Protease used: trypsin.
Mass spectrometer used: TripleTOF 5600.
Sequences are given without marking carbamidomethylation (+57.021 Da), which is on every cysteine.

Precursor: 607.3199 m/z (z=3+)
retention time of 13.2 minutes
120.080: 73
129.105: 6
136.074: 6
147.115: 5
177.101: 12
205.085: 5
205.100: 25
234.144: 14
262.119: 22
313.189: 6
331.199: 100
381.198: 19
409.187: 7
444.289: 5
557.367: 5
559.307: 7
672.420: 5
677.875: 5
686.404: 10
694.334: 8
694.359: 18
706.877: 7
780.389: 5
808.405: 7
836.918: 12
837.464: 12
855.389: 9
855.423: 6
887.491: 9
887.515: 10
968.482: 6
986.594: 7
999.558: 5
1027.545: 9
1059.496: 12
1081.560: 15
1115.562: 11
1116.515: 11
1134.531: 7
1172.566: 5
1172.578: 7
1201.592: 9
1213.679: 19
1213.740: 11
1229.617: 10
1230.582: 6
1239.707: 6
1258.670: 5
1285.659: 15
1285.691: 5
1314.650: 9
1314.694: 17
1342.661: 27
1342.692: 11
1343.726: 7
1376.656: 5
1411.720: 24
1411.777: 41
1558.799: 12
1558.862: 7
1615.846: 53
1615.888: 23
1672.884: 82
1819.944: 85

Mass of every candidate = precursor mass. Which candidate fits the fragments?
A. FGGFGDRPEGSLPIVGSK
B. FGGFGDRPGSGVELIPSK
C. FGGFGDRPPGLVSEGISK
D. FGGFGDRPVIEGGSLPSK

B, that is, FGGFGDRPGSGVELIPSK. Matched b and y ions: 11 for A, 17 for B, 11 for C and 15 for D.

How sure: almost certain, 99%
Peaks accounted for:
147.115 → y1
234.144 → y2
331.199 → y3
444.289 → y4
557.367 → y5
686.404 → y6
1239.707 → y12
677.875 → y13++
1411.777 → y14
1558.799 → y15
1615.846 → y16
1672.884 → y17
205.100 → b2
262.119 → b3
409.187 → b4
1134.531 → b12
1376.656 → b14
313.189 → y3-H2O
1116.515 → b12-H2O
177.101 → a2
1819.944 → parent
120.080 → immonium F